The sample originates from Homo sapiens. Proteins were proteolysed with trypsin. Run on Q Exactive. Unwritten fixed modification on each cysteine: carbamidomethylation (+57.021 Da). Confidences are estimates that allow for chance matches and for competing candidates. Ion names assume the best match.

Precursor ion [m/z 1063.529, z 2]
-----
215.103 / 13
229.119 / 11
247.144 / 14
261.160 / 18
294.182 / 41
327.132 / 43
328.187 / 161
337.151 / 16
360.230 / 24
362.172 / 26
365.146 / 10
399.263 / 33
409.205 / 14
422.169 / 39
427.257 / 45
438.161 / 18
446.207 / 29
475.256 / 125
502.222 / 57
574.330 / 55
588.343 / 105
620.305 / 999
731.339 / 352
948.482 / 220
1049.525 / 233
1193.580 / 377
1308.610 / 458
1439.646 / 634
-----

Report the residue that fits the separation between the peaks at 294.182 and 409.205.
Measured gap 115.023 versus residue mass 115.027: a match to aspartate (D).

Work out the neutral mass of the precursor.
First m/z − 1.00728, then × 2: 2125.043 Da.

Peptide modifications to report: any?
The answer is no.

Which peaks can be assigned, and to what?
- y2, 294.182
- y3, 409.205
- y5, 620.305
- y8, 948.482
- y9, 1049.525
- y11, 1193.580
- y12, 1308.610
- y13, 1439.646
- b2, 215.103
- b3, 328.187
- b4, 427.257
- b5, 574.330
- y6-NH3, 731.339
- a4, 399.263
- int. DL, 229.119
- int. VF, 247.144
- int. FL, 261.160
- int. PND, 327.132
- int. LVF, 360.230
- int. DLVF, 475.256

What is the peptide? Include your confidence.
VDLVFLMDGSTSIQPNDFK (high)